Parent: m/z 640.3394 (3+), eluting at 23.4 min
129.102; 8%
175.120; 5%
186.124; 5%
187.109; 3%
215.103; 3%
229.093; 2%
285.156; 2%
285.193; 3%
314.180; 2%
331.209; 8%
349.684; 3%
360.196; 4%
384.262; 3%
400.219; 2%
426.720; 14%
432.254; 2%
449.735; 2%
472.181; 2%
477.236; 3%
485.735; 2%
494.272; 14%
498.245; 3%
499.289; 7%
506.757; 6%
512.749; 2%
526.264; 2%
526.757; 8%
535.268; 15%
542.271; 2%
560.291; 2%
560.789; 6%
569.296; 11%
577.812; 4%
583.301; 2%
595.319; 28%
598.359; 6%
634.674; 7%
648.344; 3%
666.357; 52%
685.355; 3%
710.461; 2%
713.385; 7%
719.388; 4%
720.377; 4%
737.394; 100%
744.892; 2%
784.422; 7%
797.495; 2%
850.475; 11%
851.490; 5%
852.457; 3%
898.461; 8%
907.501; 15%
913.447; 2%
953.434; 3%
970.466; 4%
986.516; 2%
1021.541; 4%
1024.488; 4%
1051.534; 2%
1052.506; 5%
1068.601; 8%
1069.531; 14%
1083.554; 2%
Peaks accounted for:
737.39 → y7
666.36 → y6
595.32 → y5
907.50 → y9
535.27 → b11(2+)
494.27 → y4
1069.53 → b11
850.48 → y8
898.46 → b9
129.10 → a2
526.76 → b11-17(2+)
331.21 → y3
499.29 → b5
784.42 → b8
713.39 → b7
598.36 → b6
506.76 → b10(2+)
1052.51 → b11-17
175.12 → y1
186.12 → int GK
719.39 → y7-18
1021.54 → y10
720.38 → y7-17
360.20 → y7-18(2+)
384.26 → b4
215.10 → int VD
498.25 → b10-17(2+)
187.11 → int VD-28
285.19 → b3
648.34 → y6-18
526.26 → b11-18(2+)
449.74 → b9(2+)
285.16 → int NGL
583.30 → b12-17(2+)
314.18 → y3-17
229.09 → int NN
400.22 → int GKVD
Proposed peptide: VGKVDVDANNGLAATYGVR
Reliability: confident, 99%
Molecular formula: C82H135N25O28
Theoretical neutral mass: 1917.9908 Da
Mass error: +2.9 ppm
Intensity explained: 78%
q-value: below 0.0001
Source protein: Thioredoxin (Amuc_0691, B2UPZ3)
Protein's organism: Akkermansia muciniphila
Stretches of unproven order: V1-K3, G17-V18
Looks chimeric with: VRLEVISVGDGPHEVSAR, charge 3, m/z 640.68; its peaks: y4 432.25, b6 710.46, y10 1024.49, b10 1068.60

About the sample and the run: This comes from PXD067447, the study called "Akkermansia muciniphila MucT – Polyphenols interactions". The sample was sourced from Akkermansia muciniphila ATCC BAA-835. Recorded for this sample: strain: MucT (ATCC BAA-835); material: cells; medium: basal medium; treatment: vehicle control; time: 12 h. The proteins were cleaved with trypsin. The instrument was Orbitrap Exploris 480, and the fragmentation method was HCD.